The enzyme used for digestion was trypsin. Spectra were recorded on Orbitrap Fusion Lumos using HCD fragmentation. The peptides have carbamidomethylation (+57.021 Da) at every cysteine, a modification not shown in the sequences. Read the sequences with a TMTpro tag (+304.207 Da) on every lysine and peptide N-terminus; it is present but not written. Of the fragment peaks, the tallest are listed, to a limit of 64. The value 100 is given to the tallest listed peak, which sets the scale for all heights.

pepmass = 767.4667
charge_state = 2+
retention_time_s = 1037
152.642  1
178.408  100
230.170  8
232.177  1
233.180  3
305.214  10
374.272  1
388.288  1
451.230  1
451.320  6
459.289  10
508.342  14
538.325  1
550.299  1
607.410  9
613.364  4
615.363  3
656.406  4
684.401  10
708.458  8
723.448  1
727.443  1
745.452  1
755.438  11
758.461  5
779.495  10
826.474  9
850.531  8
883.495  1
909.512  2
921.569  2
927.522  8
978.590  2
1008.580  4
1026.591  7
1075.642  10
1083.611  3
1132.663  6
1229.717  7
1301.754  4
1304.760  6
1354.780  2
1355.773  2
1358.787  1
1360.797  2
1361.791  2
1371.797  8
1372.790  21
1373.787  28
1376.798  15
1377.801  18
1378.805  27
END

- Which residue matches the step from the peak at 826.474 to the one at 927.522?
  Delta = 101.048; match: threonine (T) (residue mass 101.048).

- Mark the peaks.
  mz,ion
451.320,y1 +K
508.342,y2 +G
607.410,y3 +V
708.458,y4 +T
779.495,y5 +A
850.531,y6 +A
921.569,y7 +A
978.590,y8 +G
1075.642,y9 +P
538.325,y9^2
1132.663,y10 +G
459.289,b2 +PG
613.364,b4 +PG
684.401,b5 +A
755.438,b6 +A
826.474,b7 +A
927.522,b8 +T
1026.591,b9 +V
1083.611,b10 +G
909.512,b8-H2O
1008.580,b9-H2O
374.272,a1
656.406,a5
727.443,a6
758.461,prec-H2O^2
305.214,cleaved tag

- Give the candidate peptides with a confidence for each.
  {"PGPGAAATVGK": "high, 99%"}

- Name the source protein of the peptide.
  Uncharacterized protein KIAA1671 (KIAA1671, Q9BY89), residues 256 to 266.

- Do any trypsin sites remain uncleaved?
  None present.

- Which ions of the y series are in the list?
  y1, y2, y3, y4, y5, y6, y7, y8, y9 and y10.